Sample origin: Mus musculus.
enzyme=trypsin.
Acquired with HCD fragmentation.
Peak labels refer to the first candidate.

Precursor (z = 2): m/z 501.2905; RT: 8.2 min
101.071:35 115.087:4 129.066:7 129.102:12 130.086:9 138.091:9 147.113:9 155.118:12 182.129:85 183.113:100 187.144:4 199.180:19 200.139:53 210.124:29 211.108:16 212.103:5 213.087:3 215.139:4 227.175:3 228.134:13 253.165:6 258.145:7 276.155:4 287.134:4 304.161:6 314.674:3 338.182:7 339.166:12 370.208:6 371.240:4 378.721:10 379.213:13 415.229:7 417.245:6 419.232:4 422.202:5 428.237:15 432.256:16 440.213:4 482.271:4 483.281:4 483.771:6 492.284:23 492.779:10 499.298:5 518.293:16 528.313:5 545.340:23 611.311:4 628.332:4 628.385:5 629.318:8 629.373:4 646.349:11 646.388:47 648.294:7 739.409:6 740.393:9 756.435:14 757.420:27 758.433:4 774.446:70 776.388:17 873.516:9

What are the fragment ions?
101.071: a1; 129.102: y1-H2O; 130.086: y1-NH3; 147.113: y1; 187.144: TL-CO internal; 200.139: a2; 210.124: b2-H2O; 211.108: b2-NH3; 215.139: TL internal; 228.134: b2; 258.145: y2-H2O; 276.155: y2; 338.182: b3-H2O; 339.166: b3-NH3; 371.240: TLR internal; 378.721: y6-H2O^2; 379.213: y6-NH3^2; 415.229: y3-NH3; 419.232: b7-H2O^2; 428.237: b7^2; 432.256: y3; 440.213: b4-NH3; 492.284: parent-H2O^2; 492.779: parent-NH3^2; 499.298: QTLR internal; 528.313: y4-NH3; 545.340: y4; 646.388: y5; 756.435: y6-H2O; 757.420: y6-NH3; 774.446: y6; 873.516: y7

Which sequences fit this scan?
QVQTLREK (0.99)

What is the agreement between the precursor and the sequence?
m/z (calc) = 501.2905; error = -0.1 ppm.